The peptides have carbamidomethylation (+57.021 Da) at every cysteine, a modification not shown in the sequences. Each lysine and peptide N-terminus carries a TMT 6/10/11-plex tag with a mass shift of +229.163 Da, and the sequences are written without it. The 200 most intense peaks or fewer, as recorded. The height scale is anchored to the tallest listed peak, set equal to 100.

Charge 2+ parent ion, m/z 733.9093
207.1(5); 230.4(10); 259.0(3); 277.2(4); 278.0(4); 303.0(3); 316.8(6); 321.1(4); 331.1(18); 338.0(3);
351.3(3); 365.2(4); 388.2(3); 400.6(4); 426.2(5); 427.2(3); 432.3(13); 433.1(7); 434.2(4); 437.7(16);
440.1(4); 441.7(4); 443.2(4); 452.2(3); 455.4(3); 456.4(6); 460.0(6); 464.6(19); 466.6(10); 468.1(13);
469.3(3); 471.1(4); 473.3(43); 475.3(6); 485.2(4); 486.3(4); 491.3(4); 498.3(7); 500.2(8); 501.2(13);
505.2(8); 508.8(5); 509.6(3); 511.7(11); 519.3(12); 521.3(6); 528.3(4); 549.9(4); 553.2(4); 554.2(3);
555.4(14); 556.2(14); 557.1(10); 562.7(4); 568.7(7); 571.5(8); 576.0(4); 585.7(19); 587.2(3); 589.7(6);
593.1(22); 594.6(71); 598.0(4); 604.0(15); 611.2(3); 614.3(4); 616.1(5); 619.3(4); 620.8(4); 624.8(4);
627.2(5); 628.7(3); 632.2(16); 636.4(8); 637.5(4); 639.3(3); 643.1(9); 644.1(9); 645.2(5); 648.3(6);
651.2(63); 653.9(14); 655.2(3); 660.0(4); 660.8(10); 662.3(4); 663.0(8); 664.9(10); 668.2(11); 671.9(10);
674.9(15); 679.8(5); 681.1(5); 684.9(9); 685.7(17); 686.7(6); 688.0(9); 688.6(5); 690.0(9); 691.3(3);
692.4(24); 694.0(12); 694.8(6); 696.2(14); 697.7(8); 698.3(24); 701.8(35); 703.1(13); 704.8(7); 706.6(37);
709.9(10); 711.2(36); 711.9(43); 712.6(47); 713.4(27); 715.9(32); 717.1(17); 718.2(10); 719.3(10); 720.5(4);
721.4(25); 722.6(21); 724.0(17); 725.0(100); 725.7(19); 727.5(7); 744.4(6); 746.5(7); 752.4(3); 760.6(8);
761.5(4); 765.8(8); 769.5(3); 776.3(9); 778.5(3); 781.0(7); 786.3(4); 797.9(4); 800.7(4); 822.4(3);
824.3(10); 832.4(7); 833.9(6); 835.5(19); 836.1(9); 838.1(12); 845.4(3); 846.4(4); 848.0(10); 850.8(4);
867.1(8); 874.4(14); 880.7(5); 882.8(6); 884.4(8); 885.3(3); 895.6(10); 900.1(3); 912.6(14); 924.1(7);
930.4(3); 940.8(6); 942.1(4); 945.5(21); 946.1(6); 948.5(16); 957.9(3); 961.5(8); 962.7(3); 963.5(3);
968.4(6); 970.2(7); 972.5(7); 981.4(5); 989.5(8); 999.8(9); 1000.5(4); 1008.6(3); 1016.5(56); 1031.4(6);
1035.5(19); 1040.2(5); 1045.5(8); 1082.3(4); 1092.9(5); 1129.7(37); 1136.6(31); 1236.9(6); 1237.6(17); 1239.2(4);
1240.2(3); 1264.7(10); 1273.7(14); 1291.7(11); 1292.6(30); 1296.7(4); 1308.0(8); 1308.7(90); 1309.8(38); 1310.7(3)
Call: TTSLNQAALYR, 99%
Modified residues: only the fixed ones
Calculated monoisotopic mass: 1465.8092 Da
Error: -3.5 ppm
Intensity explained: 21%
Bond coverage: 10 of 10
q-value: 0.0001
Protein: Peroxisomal multifunctional enzyme type 2 (Hsd17b4, P97852)
Cleavage: one end was not made by the enzyme
Order not fixed by the main ion series: none
Assigned peaks: 321.1: y2-NH3; 331.1: b1; 432.3: b2; 491.3: a3; 501.2: b3-H2O; 505.2: y4-NH3; 519.3: b3; 614.3: b4-H2O; 632.2: b4; 721.4: y6; 725.0: parent-H2O^2+; 746.5: b5; 835.5: y7; 874.4: b6; 945.5: b7; 948.5: y8; 1016.5: b8; 1035.5: y9; 1129.7: b9; 1136.6: y10; 1264.7: a10; 1292.6: b10

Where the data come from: This one is from Rattus norvegicus. Conditions of this sample: strain: Han Wistar (RjHan:WI); time: 12 weeks on diet; diet: CDAA and CSAA animals mixed in one TMT plex. Proteins were proteolysed with trypsin. Data were collected with CID fragmentation on Orbitrap Fusion Lumos. Low-resolution MS/MS; allow 0.5 m/z on fragment masses.